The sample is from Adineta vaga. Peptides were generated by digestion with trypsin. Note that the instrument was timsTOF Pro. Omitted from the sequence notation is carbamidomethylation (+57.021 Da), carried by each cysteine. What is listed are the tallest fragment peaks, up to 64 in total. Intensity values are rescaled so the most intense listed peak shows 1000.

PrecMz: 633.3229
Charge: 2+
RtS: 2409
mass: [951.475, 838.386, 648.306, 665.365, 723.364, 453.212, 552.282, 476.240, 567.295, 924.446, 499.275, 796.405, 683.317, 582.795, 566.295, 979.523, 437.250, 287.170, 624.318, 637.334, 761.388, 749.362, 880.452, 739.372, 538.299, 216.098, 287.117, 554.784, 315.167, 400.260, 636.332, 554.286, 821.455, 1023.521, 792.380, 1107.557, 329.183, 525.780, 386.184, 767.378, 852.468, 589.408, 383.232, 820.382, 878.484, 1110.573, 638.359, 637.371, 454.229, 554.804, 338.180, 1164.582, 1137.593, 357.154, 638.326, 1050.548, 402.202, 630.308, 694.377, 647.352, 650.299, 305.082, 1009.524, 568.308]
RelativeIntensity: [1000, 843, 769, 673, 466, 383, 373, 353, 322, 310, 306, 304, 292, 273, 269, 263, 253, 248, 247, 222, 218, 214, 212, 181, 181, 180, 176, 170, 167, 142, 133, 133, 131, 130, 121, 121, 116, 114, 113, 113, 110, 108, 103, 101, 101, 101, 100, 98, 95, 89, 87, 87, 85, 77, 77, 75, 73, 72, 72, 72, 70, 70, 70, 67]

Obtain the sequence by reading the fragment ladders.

The 2+ precursor at m/z 633.3229 corresponds to a neutral mass of 1264.631 Da.

y fragments, read from the C-terminus, starting with one water and one proton (19.018):
y2 287.117: +268.099 = a gap, perhaps H + M
y3 386.184: +99.067 = V
y4 499.275: +113.091 = L/I
y5 636.332: +137.057 = H
y6 723.364: +87.032 = S
y7 838.386: +115.022 = D
y8 951.475: +113.089 = L/I
y9 1050.548: +99.073 = V
y10 1107.557: +57.009 = G
y11 1164.582: +57.025 = G
The last y ion falls 101.06 short of MH+, which corresponds to T

b series read N-terminus first; origin at a proton (1.007):
b(n) 216.098: +215.091 = a gap, perhaps N + T, or Q + S
b(n) 315.167: +99.069 = V
b(n) 630.308: +315.141 = a gap, perhaps E + W
b(n) 767.378: +137.070 = H
b(n) 880.452: +113.074 = L/I
b(n) 979.523: +99.071 = V
b(n) 1110.573: +131.050 = M
(MH+ - H2O) less the final b ion: 137.05 = H

The peptide in the match is TGGVLDSHLVMH, at 1264.623 Da by calculation. These steps cannot tell L from I.

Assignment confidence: 99%
Peak labels:
216.098  b3
287.117  y2
287.170  a4
315.167  b4
338.180  int SHL
386.184  y3
437.250  int SHLV
453.212  int LDSH
476.240  y8²⁺
499.275  y4
525.780  y9²⁺
554.286  y10²⁺
554.784  y10²⁺ M+1
582.795  y11²⁺
624.318  parent-H2O²⁺
630.308  b7
636.332  y5
723.364  y6
739.372  a8
749.362  b8-H2O
767.378  b8
820.382  y7-H2O
838.386  y7
880.452  b9
951.475  y8
979.523  b10
1050.548  y9
1107.557  y10
1110.573  b11
1164.582  y11